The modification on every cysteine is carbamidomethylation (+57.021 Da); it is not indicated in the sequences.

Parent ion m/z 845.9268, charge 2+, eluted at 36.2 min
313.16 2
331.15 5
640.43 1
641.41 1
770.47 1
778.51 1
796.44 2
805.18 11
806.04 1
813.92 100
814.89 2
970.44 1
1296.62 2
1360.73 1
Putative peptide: VQNM[Oxidation]SQSIEVLDRR (0.60); or other (0.40)
Precursor neutral mass: 1689.839 Da
Interpreted peaks: y2 at 331.15 | y13++ at 796.44 | b12 at 1360.73 | y2-H2O at 313.16

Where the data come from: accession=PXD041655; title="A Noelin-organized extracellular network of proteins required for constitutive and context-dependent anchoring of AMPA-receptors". The study's record names Mus musculus and Rattus norvegicus. The sample: method: Orbitrap Elite, nanoLC-MS/MS, CID top-10, positive; genotype: wild type; treatment: affinity purification with anti-His-tag antibody. Proteins were proteolysed with trypsin. Fragmented using CID. Fragment m/z values are accurate only to about 0.5.